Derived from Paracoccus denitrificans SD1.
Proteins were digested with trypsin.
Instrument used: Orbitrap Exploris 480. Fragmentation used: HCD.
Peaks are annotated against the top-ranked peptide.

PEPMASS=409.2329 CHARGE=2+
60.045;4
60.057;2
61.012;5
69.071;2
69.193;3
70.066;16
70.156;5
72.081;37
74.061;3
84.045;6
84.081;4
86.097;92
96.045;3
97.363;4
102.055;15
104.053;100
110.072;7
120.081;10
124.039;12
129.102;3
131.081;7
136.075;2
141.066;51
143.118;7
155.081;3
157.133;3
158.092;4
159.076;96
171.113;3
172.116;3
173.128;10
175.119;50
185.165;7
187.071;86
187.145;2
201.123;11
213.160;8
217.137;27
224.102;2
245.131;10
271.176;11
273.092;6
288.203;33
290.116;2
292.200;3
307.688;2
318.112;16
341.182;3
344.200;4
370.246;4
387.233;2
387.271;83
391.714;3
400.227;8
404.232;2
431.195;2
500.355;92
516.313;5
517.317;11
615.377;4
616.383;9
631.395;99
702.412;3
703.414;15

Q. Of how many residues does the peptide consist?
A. 7 residues.

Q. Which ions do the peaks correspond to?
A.
104.05,imm(M)
631.40,y5
159.08,a2
500.36,y4
86.10,imm(L/I)
187.07,b2
387.27,y3
175.12,y1
72.08,imm(V)
288.20,y2
217.14,internal ML-CO
318.11,b3
102.06,imm(E)
271.18,y2-NH3
245.13,internal ML
400.23,precursor-H2O 2+
213.16,internal LV
185.17,internal LV-CO
84.05,imm(E-H2O)
370.25,y3-NH3
344.20,internal MLV
158.09,y1-NH3
431.20,b4
290.12,a3
307.69,y5-NH3 2+

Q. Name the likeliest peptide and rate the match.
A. GEMLVIR 99%

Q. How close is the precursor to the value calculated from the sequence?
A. Since the calculated m/z is 409.2337, the error works out to -1.8 ppm.